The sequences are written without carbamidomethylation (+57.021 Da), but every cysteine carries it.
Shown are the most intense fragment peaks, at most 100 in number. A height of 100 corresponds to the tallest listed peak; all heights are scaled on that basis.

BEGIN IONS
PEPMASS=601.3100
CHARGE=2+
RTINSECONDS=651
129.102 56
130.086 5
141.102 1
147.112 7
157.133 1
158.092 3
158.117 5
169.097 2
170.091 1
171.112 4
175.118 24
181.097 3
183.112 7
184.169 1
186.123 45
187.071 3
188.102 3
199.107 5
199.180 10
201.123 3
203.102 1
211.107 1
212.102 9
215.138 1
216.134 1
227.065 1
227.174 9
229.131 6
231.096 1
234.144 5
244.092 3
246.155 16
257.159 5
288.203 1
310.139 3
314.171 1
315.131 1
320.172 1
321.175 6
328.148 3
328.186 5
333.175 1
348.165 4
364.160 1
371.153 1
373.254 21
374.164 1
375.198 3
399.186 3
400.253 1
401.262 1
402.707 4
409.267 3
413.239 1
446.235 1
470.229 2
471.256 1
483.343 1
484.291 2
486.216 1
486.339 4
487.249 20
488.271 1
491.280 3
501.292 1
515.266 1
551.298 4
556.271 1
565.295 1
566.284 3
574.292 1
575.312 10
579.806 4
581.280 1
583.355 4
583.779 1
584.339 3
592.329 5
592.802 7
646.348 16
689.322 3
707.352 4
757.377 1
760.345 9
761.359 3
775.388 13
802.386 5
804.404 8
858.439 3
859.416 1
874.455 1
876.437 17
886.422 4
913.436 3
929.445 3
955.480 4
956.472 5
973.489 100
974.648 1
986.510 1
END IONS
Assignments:
y1 175.12
y2 246.16
y3 375.20
y5 575.31
y6 646.35
y7 775.39
y8 876.44
y9 973.49
y9^2+ 487.25
y10^2+ 551.30
b2 229.13
b5 556.27
b9 956.47
y1-NH3 158.09
y4-NH3 471.26
y7-H2O 757.38
y8-NH3 859.42
y9-H2O 955.48
b2-NH3 212.10
int PT-CO 171.11
int PT-H2O 181.10
int SI-H2O 183.11
int PT 199.11
int SI 201.12
int TE-CO 203.10
int TE 231.10
int PTE-H2O 310.14
int IEA 314.17
int PTE 328.15
int PTEA 399.19
int PTEAS 486.22
Assignment: (carb)-GKPTEASIEAR
P(correct): 99%
Other contenders: -
Modifications: carbamylation on the N-terminus | Monoisotopic mass: 1200.6099 Da | Mass error: -3.7 ppm | Bonds covered: 9 of 10 | Protein match: Protein SDA1 homolog (SDAD1, Q9NVU7) | Position in protein: 453-463 | Taxon: Homo sapiens | Measured neutral mass: 1200.605 Da | Residues the ladder does not order: S7-I8

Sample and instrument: The origin of the sample is Homo sapiens. The protease here was trypsin. Fragmentation used: HCD.